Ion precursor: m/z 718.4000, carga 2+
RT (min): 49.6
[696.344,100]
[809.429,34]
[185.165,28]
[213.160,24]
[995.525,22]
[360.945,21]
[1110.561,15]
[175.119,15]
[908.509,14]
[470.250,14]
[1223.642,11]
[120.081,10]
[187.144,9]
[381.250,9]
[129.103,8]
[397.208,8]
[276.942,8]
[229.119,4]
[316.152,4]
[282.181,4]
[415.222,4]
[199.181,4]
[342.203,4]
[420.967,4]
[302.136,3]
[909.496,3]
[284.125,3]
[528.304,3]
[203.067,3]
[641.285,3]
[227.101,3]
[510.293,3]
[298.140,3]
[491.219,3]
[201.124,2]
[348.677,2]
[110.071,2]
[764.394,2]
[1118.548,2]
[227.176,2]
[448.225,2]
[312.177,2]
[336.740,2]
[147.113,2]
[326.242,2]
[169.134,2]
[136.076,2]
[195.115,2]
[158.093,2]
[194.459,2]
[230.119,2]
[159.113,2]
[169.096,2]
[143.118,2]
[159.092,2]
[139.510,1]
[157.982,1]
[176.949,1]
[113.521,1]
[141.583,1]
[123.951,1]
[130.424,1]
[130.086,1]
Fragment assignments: 110.071 -> Imm-H, 158.093 -> y1-NH3, 175.119 -> y1, 185.165 -> a2, 199.181 -> int. LL-CO, 201.124 -> int. LD-CO, 203.067 -> int. DS, 213.160 -> b2, 227.101 -> int. PE, 227.176 -> int. LL, 229.119 -> int. LD, 284.125 -> int. DSV-H2O, 298.140 -> int. LDS-H2O, 302.136 -> int. DSV, 312.177 -> y2, 316.152 -> int. LDS, 326.242 -> b3, 342.203 -> int. LLD, 348.677 -> y6++, 415.222 -> int. LDSV, 470.250 -> y4, 510.293 -> b5-H2O, 528.304 -> b5, 696.344 -> y6, 809.429 -> y7, 908.509 -> y8, 995.525 -> y9, 1110.561 -> y10, 1223.642 -> y11
Match: VLLDSVLPESAHR
How sure: near certain
Molecular formula: C63H106N18O20; Monoisotopic mass: 1434.7831 Da; Intensity explained: 73%; Protein match: BPI fold-containing family B member 1 (BPIFB1, Q8TDL5); Precursor neutral mass: 1434.785 Da

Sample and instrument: Species sampled: Homo sapiens. Fragmentation | HCD.